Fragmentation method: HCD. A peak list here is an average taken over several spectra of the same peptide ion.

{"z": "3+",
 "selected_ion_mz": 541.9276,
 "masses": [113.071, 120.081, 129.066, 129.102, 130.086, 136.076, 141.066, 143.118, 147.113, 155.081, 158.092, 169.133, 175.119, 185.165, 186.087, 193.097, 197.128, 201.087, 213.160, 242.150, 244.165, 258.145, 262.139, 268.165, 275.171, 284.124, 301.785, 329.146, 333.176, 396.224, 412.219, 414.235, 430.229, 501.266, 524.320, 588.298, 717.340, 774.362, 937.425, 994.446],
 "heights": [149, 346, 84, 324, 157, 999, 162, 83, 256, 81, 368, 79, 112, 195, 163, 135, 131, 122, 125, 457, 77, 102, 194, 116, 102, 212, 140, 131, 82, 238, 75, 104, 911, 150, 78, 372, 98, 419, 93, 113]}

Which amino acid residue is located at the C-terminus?
It is lysine (K).

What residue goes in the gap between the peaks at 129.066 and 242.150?
It works out to 113.084, which fits leucine or isoleucine (L/I) (residue mass 113.084).

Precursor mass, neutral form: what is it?
Taking the proton mass 1.00728 off the m/z and then multiplying by 3 gives 1622.761 Da.

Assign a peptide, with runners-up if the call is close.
{"GAIVGMTGYGESAPADK": "99%"}

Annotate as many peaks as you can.
136.076 imm Y | 430.229 y4 | 242.150 b3 | 774.362 y8 | 588.298 y6 | 129.102 y1-H2O | 147.113 y1 | 284.124 internal-PAD | 185.165 internal-IV-CO | 262.139 y2 | 130.086 y1-NH3 | 501.266 y5 | 213.160 internal-IV | 994.446 y10 | 717.340 y7 | 937.425 y9 | 129.066 b2 | 333.176 y3 | 412.219 y4-H2O

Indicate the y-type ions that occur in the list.
y1, y2, y3, y4, y5, y6, y7, y8, y9 and y10.

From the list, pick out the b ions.
b2 and b3.

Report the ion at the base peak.
The ion imm Y gives the peak at m/z 136.076; it corresponds to the immonium ion of tyrosine.

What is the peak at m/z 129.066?
That's b2 at m/z 129.066, in other words the first 2 residues (GA), charge 1+.